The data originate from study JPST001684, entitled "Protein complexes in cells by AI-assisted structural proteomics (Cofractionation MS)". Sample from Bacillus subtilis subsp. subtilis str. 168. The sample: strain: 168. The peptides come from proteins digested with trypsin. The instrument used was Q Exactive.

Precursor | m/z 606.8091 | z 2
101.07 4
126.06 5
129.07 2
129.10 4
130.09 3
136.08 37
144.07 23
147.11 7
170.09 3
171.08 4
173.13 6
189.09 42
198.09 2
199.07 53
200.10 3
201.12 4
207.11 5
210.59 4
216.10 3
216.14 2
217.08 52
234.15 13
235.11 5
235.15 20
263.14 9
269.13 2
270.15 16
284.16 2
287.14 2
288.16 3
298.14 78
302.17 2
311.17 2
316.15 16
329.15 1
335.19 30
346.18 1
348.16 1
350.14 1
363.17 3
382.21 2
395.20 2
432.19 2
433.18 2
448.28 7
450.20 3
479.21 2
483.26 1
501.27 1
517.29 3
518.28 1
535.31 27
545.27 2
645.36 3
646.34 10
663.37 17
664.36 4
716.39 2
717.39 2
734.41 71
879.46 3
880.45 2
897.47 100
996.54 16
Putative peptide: DTVYAQSLTSK
Assignment confidence: 0.99
Lower-ranked matches: none close
Mods: none
Precursor mass error: +0.2 ppm
Share of listed intensity explained: 88%
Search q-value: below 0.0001
Protein match: 5-methyltetrahydropteroyltriglutamate--homocysteine methyltransferase (metE, P80877)
Position in protein: 540-550
Precursor neutral mass: 1211.604 Da
Peak assignments:
101.07 4 imm. Q
126.06 5 ?
129.07 2 ?
129.10 4 y1-H2O
130.09 3 y1-NH3
136.08 37 imm. Y
144.07 23 ?
147.11 7 y1
170.09 3 ?
171.08 4 ?
173.13 6 internal-TV-CO
189.09 42 a2
198.09 2 internal-QS-H2O
199.07 53 b2-H2O
200.10 3 internal-AQ
201.12 4 internal-TV
207.11 5 internal-YA-CO
210.59 4 ?
216.10 3 internal-QS
216.14 2 y2-H2O
217.08 52 b2
234.15 13 y2
235.11 5 internal-YA
235.15 20 internal-VY-CO
263.14 9 internal-VY
269.13 2 internal-AQS-H2O
270.15 16 ?
284.16 2 internal-SLT-H2O
287.14 2 internal-AQS
288.16 3 a3
298.14 78 b3-H2O
302.17 2 internal-SLT
311.17 2 ?
316.15 16 b3
329.15 1 ?
335.19 30 y3
346.18 1 ?
348.16 1 ?
350.14 1 ?
363.17 3 internal-YAQ
382.21 2 ?
395.20 2 ?
432.19 2 ?
433.18 2 ?
448.28 7 y4
450.20 3 internal-YAQS
479.21 2 ?
483.26 1 ?
501.27 1 ?
517.29 3 ?
518.28 1 ?
535.31 27 y5
545.27 2 ?
645.36 3 y6-H2O
646.34 10 y6-NH3
663.37 17 y6
664.36 4 ?
716.39 2 ?
717.39 2 ?
734.41 71 y7
879.46 3 y8-H2O
880.45 2 y8-NH3
897.47 100 y8
996.54 16 y9